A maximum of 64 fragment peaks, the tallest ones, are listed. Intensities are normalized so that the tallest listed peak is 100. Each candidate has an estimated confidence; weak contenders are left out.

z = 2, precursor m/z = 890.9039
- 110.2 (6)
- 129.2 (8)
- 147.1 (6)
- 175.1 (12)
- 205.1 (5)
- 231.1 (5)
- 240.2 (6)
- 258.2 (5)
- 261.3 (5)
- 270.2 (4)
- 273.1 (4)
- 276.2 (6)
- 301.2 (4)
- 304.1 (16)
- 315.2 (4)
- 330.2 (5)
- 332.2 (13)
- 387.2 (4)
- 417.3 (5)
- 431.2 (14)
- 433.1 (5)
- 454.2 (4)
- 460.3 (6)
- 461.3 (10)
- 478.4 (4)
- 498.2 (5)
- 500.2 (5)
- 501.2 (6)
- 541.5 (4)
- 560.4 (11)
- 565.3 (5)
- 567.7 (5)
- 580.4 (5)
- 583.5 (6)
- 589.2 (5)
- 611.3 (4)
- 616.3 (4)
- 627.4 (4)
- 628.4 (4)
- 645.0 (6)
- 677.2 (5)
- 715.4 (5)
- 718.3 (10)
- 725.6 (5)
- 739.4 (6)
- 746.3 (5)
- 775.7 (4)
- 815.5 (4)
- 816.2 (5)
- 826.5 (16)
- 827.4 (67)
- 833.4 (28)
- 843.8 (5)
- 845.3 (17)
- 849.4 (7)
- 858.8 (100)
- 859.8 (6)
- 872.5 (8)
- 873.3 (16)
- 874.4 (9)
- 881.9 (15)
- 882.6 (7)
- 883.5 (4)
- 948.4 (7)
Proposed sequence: M(+15.99)GVLTEVSN(+0.98)DEERER (0.98)
Molecular formula: C70H117N21O31S
Error: -0.7 ppm
Matched intensity: 19%
Bond coverage: 7 of 14
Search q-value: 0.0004
Observed mass: 1779.793 Da
Order not shown by the fragments: M1-G2, V3-L4, T5-E6, V7-D10, R13-E14
Fragment matches: 175.1 y1, 460.3 y3, 589.2 y4, 718.3 y5, 567.7 y9^2, 205.1 b2, 417.3 b4, 500.2 b5-H2O, 276.2 a3, 304.1 y2 or b3, 833.4 y6 or b8, 881.9 parent-H2O^2

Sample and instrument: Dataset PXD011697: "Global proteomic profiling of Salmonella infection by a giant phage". organism=Salmonella phage SPN3US. Conditions of this sample: material: cells; medium: M9CA medium with glucose. The digestion used trypsin. These spectra were measured on Orbitrap Fusion Lumos. Fragments were measured at unit resolution, so match them within 0.5 m/z.